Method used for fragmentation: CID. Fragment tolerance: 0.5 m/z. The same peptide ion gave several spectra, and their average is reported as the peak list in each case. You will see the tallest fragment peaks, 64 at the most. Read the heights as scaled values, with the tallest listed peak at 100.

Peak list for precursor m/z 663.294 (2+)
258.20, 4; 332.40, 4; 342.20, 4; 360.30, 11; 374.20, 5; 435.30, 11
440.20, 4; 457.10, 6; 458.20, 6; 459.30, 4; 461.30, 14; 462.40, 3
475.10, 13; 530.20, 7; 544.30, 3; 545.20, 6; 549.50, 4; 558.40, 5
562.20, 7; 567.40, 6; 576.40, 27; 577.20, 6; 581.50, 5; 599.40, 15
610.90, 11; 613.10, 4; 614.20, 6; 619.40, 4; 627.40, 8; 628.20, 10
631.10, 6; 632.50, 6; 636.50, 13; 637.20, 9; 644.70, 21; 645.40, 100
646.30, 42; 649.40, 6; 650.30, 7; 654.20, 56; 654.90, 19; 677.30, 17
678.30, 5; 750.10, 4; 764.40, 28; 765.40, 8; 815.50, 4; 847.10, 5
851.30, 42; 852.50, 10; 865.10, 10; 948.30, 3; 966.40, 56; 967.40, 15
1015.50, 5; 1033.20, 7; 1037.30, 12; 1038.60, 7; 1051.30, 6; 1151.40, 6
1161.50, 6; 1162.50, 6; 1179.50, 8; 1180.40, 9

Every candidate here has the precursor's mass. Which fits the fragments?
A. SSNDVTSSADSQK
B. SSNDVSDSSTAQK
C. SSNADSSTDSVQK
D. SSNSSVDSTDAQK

The answer is C, SSNADSSTDSVQK.

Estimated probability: 0.99
Fragment annotation: 258.20 (y2-NH3) | 342.20 (b4-H2O) | 360.30 (b4) | 374.20 (y3) | 457.10 (b5-H2O) | 458.20 (b5-NH3) | 461.30 (y4) | 462.40 (y4 13C) | 475.10 (b5) | 544.30 (b6-H2O) | 545.20 (b6-NH3) | 558.40 (y5-H2O) | 562.20 (b6) | 576.40 (y5 or y11++) | 610.90 (y12-H2O++) | 631.10 (b7-H2O) | 649.40 (b7) | 654.20 (precursor-H2O++) | 677.30 (y6) | 678.30 (y6 13C) | 750.10 (b8) | 764.40 (y7) | 765.40 (y7 13C) | 851.30 (y8) | 865.10 (b9) | 948.30 (y9-H2O) | 966.40 (y9) | 967.40 (y9 13C) | 1037.30 (y10) | 1051.30 (b11) | 1161.50 (b12-H2O) | 1162.50 (b12-NH3) | 1179.50 (b12)